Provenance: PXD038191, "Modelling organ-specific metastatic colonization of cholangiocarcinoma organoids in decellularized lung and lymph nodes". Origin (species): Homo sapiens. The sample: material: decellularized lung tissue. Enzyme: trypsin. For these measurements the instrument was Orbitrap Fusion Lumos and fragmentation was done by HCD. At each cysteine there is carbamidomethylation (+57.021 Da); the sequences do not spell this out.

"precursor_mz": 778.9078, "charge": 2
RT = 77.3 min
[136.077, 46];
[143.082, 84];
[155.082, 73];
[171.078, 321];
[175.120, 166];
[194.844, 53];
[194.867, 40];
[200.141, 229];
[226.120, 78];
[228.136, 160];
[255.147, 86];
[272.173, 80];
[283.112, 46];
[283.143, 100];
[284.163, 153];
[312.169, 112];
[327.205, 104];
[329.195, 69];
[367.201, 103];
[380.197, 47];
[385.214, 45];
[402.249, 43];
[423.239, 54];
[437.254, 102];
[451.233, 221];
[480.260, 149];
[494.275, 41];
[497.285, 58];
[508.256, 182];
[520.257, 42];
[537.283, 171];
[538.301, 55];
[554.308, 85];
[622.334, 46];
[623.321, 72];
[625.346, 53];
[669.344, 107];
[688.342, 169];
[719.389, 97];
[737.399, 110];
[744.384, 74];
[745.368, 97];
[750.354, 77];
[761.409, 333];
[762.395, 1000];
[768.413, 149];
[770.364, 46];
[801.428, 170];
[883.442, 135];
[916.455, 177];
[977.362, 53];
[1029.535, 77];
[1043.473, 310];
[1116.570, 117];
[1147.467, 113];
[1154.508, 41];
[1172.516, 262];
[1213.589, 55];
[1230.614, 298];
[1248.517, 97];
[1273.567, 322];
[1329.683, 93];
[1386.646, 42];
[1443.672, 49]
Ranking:
1) NLVNSLDIGNDNIR [confident]
Modified residues: none
Formula: C64H109N21O24
Calculated monoisotopic mass: 1555.7954 Da
Precursor mass error: +3.6 ppm
Explained intensity: 23%
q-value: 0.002
Protein: Collagen alpha-3(VI) chain (COL6A3, P12111)
Location: 664-677
Protein's organism: Homo sapiens
Precursor neutral mass: 1555.801 Da
Termini: one end was not made by the enzyme
Order not fixed by the main ion series: N1-L2, G9-D11, N12-I13
Ion assignments: 175.120 -> y(1), 402.249 -> y(3), 688.342 -> y(6), 801.428 -> y(7), 916.455 -> y(8), 1029.535 -> y(9), 1116.570 -> y(10), 1230.614 -> y(11), 1329.683 -> y(12), 228.136 -> b(2), 327.205 -> b(3), 1213.589 -> y(11)-NH3, 423.239 -> b(4)-H2O, 200.141 -> a(2)